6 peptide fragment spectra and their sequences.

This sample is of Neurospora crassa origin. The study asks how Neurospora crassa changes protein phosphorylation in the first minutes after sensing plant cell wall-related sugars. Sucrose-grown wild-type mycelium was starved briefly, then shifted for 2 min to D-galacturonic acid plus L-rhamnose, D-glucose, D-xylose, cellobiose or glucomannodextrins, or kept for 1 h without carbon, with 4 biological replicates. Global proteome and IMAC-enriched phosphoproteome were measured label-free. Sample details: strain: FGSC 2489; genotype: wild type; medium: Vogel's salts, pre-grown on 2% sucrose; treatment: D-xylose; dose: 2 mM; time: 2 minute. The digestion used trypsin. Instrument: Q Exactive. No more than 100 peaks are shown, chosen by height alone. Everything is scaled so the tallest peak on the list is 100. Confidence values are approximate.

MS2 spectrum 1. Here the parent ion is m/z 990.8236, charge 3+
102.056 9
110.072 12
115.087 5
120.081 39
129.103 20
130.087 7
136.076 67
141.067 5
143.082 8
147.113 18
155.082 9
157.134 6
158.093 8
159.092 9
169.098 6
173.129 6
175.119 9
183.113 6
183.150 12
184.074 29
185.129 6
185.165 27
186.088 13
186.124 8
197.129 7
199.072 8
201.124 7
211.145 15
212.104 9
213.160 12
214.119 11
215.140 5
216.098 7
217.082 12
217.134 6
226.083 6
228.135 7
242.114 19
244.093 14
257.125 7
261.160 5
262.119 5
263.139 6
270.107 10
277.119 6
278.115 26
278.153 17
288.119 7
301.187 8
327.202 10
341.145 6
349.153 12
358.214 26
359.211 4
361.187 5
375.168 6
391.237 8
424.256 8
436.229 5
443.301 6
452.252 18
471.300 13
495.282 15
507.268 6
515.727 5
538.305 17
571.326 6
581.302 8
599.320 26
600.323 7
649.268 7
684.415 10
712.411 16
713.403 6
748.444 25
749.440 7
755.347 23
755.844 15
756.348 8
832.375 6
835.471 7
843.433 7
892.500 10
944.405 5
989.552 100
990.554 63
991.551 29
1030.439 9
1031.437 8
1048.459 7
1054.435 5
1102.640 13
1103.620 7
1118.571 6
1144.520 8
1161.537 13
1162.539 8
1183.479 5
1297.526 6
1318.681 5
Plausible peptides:
- VLNEDNFESLYNAAASEIPGSPIFIMK isolated at M+1, very likely
Peaks accounted for: 147.113 is y1, 278.153 is y2, 391.237 is y3, 538.305 is y4, 748.444 is y6, 835.471 is y7, 892.500 is y8, 495.282 is y9^2, 1102.640 is y10, 213.160 is b2, 327.202 is b3, 832.375 is b7, 1048.459 is b9, 1161.537 is b10, 129.103 is y1-H2O, 130.087 is y1-NH3, 944.405 is b8-NH3, 1030.439 is b9-H2O, 1144.520 is b10-NH3, 185.165 is a2, 214.119 is int. AAA, 242.114 is int. PGS, 257.125 is int. NAA, 270.107 is int. ASE-H2O, 288.119 is int. ASE, 349.153 is int. YNA, 358.214 is int. PIF, 452.252 is int. PGSPI, 599.320 is int. PGSPIF, 102.056 is imm(E), 120.081 is imm(F), 136.076 is imm(Y), 600.323 is int. PGSPIF M+1, 1031.437 is b9-H2O M+1, 1162.539 is b10 M+1

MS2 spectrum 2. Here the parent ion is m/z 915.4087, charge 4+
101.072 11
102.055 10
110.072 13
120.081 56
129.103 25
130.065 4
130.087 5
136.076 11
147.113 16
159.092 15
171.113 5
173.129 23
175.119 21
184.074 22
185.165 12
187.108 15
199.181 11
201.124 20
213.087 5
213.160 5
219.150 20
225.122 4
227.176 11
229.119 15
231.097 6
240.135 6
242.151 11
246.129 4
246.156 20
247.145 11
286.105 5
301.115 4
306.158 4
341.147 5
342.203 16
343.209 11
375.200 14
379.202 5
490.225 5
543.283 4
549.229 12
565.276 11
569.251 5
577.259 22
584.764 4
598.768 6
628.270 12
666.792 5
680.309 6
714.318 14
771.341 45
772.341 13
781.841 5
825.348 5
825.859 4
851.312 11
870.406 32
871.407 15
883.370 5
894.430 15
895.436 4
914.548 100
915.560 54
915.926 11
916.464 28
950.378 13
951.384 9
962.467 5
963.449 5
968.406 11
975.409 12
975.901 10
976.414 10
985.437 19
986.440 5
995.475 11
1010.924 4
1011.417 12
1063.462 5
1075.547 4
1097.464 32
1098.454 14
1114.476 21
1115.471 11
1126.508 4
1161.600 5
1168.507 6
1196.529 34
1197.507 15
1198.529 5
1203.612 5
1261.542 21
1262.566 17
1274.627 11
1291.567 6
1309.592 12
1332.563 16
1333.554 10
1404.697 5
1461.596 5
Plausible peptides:
- FVDEHPGGEEVLLDVAGQDSTEAFEDVGHSDEAR isolated at M+2, near certain
Peaks accounted for: 175.119 is y1, 246.156 is y2, 375.200 is y3, 490.225 is y4, 577.259 is y5, 714.318 is y6, 771.341 is y7, 870.406 is y8, 985.437 is y9, 1114.476 is y10, 1261.542 is y11, 1332.563 is y12, 666.792 is y12^2, 1461.596 is y13, 781.841 is y14^2, 825.348 is y15^2, 975.409 is y18^2, 1010.924 is y19^2, 247.145 is b2, 628.270 is b5, 968.406 is b9, 1097.464 is b10, 549.229 is b10^2, 1196.529 is b11, 598.768 is b11^2, 1309.592 is b12, 1198.529 is b23^2, 1404.697 is b13-H2O, 995.475 is b19-H2O^2, 219.150 is a2, 171.113 is int. VA, 185.165 is int. VL-CO, 199.181 is int. LL-CO, 201.124 is int. EV-CO, 213.087 is int. TE-H2O, 213.160 is int. VL, 227.176 is int. LL, 229.119 is int. EV, 231.097 is int. TE, 301.115 is int. GQD, 341.147 is int. PGGE, 342.203 is int. EVL, 101.072 is imm(Q), 102.055 is imm(E), 110.072 is imm(H), 120.081 is imm(F), 772.341 is y7 M+1, 871.407 is y8 M+1, 986.440 is y9 M+1, 1011.417 is y19^2 M+1, 1115.471 is y10 M+1

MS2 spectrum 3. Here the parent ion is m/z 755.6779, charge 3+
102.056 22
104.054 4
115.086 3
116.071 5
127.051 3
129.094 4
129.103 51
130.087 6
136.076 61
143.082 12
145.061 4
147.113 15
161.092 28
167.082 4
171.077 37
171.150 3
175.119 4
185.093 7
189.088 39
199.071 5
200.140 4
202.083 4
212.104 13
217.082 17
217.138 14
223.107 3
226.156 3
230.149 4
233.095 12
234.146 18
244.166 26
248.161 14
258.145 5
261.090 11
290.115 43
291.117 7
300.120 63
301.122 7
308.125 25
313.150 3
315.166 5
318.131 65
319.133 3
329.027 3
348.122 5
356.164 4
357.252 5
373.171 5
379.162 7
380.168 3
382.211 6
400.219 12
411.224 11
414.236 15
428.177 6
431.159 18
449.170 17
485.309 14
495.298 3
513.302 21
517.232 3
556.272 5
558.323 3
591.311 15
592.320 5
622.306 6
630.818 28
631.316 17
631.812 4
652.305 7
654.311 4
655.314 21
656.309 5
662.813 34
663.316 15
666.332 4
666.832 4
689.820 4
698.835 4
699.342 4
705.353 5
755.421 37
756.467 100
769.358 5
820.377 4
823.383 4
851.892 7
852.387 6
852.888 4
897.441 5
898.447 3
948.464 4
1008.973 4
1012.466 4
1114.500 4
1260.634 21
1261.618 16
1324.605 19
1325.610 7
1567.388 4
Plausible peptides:
- TSEMIGSYAPNTDKNPM(ox)YTK isolated at M+1, near certain
Peaks accounted for: 147.113 is y1, 248.161 is y2, 411.224 is y3, 655.314 is y5, 769.358 is y6, 897.441 is y7, 1012.466 is y8, 1324.605 is y11, 662.813 is y11^2, 823.383 is y14^2, 851.892 is y15^2, 189.088 is b2, 318.131 is b3, 449.170 is b4, 129.103 is y1-H2O, 130.087 is y1-NH3, 230.149 is y2-H2O, 116.071 is y2-NH3^2, 591.311 is y5-CH4SO, 705.353 is y6-CH4SO, 630.818 is y11-CH4SO^2, 654.311 is y11-NH3^2, 689.820 is y12-NH3^2, 171.077 is b2-H2O, 300.120 is b3-H2O, 431.159 is b4-H2O, 161.092 is a2, 127.051 is int. GS-H2O, 145.061 is int. GS, 199.071 is int. SE-H2O, 212.104 is int. PN, 217.082 is int. SE, 233.095 is int. EM-CO, 258.145 is int. IGS, 261.090 is int. EM, 290.115 is int. GSY-H2O, 308.125 is int. GSY, 313.150 is int. PNT, 348.122 is int. SEM, 379.162 is int. GSYA, 428.177 is int. PNTD, 556.272 is int. PNTDK, 102.056 is imm(E), 104.054 is imm(M), 136.076 is imm(Y), 291.117 is int. GSY-H2O M+1, 301.122 is b3-H2O M+1, 319.133 is b3 M+1, 380.168 is int. GSYA M+1, 592.320 is y5-CH4SO M+1, 631.316 is y11-CH4SO^2 M+1, 631.812 is y11-CH4SO^2 M+2, 663.316 is y11^2 M+1, 852.387 is y15^2 M+1, 852.888 is y15^2 M+2, 898.447 is y7 M+1, 1325.610 is y11 M+1

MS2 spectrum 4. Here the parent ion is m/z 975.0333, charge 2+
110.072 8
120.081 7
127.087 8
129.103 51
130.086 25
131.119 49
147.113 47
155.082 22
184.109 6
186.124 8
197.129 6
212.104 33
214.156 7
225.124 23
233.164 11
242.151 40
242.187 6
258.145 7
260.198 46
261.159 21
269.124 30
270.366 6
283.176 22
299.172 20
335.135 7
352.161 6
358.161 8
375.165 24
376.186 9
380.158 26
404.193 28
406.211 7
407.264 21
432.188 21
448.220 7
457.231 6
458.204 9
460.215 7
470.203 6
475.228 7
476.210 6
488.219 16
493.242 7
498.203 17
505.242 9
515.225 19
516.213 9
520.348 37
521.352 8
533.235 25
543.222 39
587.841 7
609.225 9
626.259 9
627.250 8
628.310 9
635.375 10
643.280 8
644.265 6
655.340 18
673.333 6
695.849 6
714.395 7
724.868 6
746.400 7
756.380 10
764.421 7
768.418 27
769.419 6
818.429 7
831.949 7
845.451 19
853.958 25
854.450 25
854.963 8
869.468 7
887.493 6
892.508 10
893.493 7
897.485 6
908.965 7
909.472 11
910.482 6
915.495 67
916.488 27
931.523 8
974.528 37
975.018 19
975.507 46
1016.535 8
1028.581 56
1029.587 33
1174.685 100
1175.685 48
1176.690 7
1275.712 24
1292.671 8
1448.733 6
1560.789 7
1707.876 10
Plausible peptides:
- IQGPNYTPGKKEDLFIK isolated at M+1, near certain
Peaks accounted for: 147.113 is y1, 260.198 is y2, 407.264 is y3, 520.348 is y4, 635.375 is y5, 764.421 is y6, 892.508 is y7, 1174.685 is y10, 587.841 is y10^2, 1275.712 is y11, 853.958 is y15^2, 242.151 is b2, 299.172 is b3, 673.333 is b6, 129.103 is y1-H2O, 130.086 is y1-NH3, 242.187 is y2-H2O, 746.400 is y6-H2O, 768.418 is y13-NH3^2, 845.451 is y15-NH3^2, 908.965 is y16-H2O^2, 909.472 is y16-NH3^2, 225.124 is b2-NH3, 493.242 is b5-NH3, 756.380 is b7-H2O, 214.156 is a2, 974.528 is parent^2, 269.124 is int. GPN, 283.176 is int. PGK, 358.161 is int. EDL, 375.165 is int. PNY, 376.186 is int. DLF, 432.188 is int. GPNY, 476.210 is int. PNYT, 655.340 is int. PGKKED, 120.081 is imm(F), 521.352 is y4 M+1, 1175.685 is y10 M+1, 1176.690 is y10 M+2

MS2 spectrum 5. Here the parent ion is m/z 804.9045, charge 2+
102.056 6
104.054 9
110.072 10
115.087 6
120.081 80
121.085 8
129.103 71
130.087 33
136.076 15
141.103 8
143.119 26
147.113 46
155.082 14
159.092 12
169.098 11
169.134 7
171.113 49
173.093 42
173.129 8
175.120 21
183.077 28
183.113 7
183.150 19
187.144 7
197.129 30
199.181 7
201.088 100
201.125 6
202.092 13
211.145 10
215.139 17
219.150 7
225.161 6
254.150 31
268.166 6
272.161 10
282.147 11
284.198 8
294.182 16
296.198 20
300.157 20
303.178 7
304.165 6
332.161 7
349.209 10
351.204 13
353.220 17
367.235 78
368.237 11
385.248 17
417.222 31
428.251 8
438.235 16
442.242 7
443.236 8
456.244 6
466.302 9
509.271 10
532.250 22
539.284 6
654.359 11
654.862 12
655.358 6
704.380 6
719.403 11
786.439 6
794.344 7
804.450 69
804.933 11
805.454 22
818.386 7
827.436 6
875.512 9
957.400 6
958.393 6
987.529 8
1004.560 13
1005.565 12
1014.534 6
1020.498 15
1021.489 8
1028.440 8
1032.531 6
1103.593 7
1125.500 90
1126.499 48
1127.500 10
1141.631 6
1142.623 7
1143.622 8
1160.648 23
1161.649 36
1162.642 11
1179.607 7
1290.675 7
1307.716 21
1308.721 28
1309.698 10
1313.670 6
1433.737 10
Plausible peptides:
- AVITVPAYFN(deam)DNQR, near certain
Peaks accounted for: 175.120 is y1, 303.178 is y2, 417.222 is y3, 532.250 is y4, 794.344 is y6, 957.400 is y7, 1028.440 is y8, 1125.500 is y9, 171.113 is b2, 284.198 is b3, 385.248 is b4, 367.235 is b4-H2O, 466.302 is b5-H2O, 143.119 is a2, 268.166 is int. VPA, 332.161 is int. PAY, 120.081 is imm(F), 136.076 is imm(Y), 121.085 is imm(F) M+1, 368.237 is b4-H2O M+1, 1126.499 is y9 M+1, 1127.500 is y9 M+2

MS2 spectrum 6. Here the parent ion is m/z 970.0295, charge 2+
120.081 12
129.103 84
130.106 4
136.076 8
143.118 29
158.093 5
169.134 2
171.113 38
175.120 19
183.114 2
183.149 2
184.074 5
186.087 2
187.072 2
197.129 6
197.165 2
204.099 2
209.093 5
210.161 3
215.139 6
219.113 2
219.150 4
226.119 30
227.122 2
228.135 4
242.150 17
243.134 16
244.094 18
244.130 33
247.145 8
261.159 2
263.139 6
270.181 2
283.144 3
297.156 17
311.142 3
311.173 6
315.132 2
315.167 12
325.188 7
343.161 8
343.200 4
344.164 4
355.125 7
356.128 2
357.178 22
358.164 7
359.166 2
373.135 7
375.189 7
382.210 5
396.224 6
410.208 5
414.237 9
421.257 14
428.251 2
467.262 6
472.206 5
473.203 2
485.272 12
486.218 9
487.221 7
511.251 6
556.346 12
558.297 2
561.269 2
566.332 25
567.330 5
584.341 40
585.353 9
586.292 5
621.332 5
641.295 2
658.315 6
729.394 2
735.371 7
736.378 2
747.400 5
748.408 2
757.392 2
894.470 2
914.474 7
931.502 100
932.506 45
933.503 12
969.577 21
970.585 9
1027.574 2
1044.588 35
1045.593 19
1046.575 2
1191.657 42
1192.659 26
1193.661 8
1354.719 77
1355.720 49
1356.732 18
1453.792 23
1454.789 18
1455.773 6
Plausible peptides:
- GLADKVYFLPVNAEFVR isolated at M+1, near certain
Peaks accounted for: 175.120 is y1, 421.257 is y3, 621.332 is y5, 735.371 is y6, 931.502 is y8, 1044.588 is y9, 1191.657 is y10, 1354.719 is y11, 1453.792 is y12, 171.113 is b2, 242.150 is b3, 357.178 is b4, 485.272 is b5, 584.341 is b6, 747.400 is b7, 894.470 is b8, 158.093 is y1-NH3, 914.474 is y8-NH3, 467.262 is b5-H2O, 566.332 is b6-H2O, 729.394 is b7-H2O, 143.118 is a2, 556.346 is a6, 169.134 is int. PV-CO, 186.087 is int. NA, 187.072 is int. AD, 197.129 is int. PV, 219.150 is int. FV-CO, 244.130 is int. DK, 247.145 is int. FV, 261.159 is int. FL, 263.139 is int. VY, 283.144 is int. YF-CO, 311.142 is int. YF, 311.173 is int. PVN, 315.132 is int. NAE, 315.167 is int. ADK, 343.200 is int. DKV, 382.210 is int. PVNA, 410.208 is int. VYF, 414.237 is int. ADKV, 428.251 is int. LADK, 511.251 is int. PVNAE, 120.081 is imm(F), 136.076 is imm(Y), 567.330 is b6-H2O M+1, 736.378 is y6 M+1, 748.408 is b7 M+1, 932.506 is y8 M+1, 933.503 is y8 M+2, 1045.593 is y9 M+1, 1192.659 is y10 M+1, 1193.661 is y10 M+2, 1355.720 is y11 M+1, 1356.732 is y11 M+2, 1454.789 is y12 M+1